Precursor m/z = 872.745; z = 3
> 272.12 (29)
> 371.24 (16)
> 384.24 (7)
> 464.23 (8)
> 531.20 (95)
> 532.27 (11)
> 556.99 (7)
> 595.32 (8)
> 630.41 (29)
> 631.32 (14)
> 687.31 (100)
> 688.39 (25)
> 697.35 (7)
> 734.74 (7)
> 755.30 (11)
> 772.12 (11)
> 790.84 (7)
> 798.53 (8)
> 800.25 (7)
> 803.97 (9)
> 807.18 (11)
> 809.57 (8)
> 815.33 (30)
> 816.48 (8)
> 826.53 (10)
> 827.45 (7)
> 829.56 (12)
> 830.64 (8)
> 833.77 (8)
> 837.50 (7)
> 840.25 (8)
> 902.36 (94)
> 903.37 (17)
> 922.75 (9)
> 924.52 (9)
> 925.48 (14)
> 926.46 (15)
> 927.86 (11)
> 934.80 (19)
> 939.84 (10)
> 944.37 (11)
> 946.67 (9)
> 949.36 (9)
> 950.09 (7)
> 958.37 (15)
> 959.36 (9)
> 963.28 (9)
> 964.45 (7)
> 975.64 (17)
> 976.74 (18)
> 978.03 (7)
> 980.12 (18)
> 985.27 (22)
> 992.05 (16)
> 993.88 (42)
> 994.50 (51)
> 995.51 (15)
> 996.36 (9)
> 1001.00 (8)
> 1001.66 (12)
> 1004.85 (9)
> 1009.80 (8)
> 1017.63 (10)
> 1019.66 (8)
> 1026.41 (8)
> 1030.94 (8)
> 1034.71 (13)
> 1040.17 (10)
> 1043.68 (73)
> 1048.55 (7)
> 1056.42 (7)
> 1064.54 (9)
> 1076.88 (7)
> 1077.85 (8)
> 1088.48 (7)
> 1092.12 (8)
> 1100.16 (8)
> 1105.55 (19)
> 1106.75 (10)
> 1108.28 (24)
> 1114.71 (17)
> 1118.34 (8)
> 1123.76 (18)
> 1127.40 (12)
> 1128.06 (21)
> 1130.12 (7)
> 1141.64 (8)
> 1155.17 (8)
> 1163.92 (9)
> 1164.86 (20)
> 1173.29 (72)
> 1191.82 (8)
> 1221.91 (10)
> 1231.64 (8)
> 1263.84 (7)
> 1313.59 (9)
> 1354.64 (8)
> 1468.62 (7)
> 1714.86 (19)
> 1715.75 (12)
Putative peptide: VNSTPSGEWFTFDFVSQGVC[Carbamidomethyl]VPR
Conf.: 0.99
Intensity explained: 52% | Neutral mass: 2615.213 Da | Order taken from the database: V1-T4, P5-E8, T11-D13, F14-V15, P22-R23
Peaks accounted for: y2 (272.12), y3 (371.24), b4-H2O (384.24), y4 (531.20), y4 isotope (532.27), y5 (630.41), y5 isotope (631.32), y6 (687.31), y6 isotope (688.39), b13 2+ (734.74), b8-NH3 (755.30), y7 (815.33), y7 isotope (816.48), y8 (902.36), y8 isotope (903.37), y15 2+ (922.75), b9 (958.37), b9 isotope (959.36), b18 2+ (993.88), b19 2+ (1043.68), b10-NH3 (1088.48), b10 (1105.55), y19 2+ (1108.28), b20 2+ (1123.76), b21 2+ (1173.29), b13 (1468.62), b15 (1714.86), b15 isotope (1715.75)

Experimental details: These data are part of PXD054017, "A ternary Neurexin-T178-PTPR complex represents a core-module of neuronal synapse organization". The study covers Mus musculus and Rattus norvegicus. Sample details: material: brain membrane fraction; treatment: affinity purification with anti-GBRG2; method: Orbitrap Elite, CID top10. The sample was digested using trypsin. Peptide fragmentation: CID. The fragment scans are low resolution (about ±0.5 m/z).